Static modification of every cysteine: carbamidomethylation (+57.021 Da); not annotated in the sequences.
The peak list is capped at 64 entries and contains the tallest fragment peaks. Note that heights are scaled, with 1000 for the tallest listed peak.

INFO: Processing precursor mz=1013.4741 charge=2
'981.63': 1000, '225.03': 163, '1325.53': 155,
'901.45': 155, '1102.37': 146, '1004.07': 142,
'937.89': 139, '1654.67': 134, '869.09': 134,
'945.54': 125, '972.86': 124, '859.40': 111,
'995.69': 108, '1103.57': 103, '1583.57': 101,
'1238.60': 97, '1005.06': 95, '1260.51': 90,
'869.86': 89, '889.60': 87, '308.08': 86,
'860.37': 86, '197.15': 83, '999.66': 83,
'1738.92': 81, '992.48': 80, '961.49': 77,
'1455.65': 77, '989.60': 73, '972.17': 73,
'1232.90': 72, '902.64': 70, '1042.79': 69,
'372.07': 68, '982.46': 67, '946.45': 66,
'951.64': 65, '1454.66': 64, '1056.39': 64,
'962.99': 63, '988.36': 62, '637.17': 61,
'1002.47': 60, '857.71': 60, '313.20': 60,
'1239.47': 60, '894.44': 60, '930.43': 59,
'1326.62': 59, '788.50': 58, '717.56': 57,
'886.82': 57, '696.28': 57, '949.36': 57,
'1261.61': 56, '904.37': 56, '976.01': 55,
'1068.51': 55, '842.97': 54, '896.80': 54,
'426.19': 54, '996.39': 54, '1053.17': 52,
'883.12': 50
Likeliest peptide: SHM(+15.99)AEESK(+8.01)NEYAAQLQR(+10.01) (confidence 99%)
Modified residues: oxidation on M3, a heavy SILAC label on K8 and a heavy SILAC label on R17; Elemental formula: C70[13C]12H130N20[15N]6O31S; Theoretical neutral mass: 2024.9341 Da; Share of listed intensity explained: 32%; Backbone bonds with an ion: 11 of 16; Protein: Cdc42-interacting protein 4 (TRIP10, Q15642); Protein's organism: Homo sapiens; Measured neutral mass: 2024.934 Da
Fragment ions: y2 313.20 | y3 426.19 | y6 696.28 | y7 859.40 | y8 988.36 | y9 1102.37 | y10 1238.60 | y11 1325.53 | y12 1454.66 | y14 1654.67 | y15^2 901.45 | b2 225.03 | b3 372.07 | b13-NH3 1455.65 | a2 197.15 | y13 or b14-NH3 1583.57 | parent-H2O^2 1004.07 | y9 isotope 1103.57 | y10 isotope 1239.47 | y11 isotope 1326.62

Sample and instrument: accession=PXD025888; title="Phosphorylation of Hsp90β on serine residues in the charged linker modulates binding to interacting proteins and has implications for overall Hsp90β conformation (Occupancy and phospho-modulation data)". Species: Homo sapiens. Tandem mass spectra were obtained on Orbitrap Fusion. Low-resolution MS/MS; allow 0.5 m/z on fragment masses.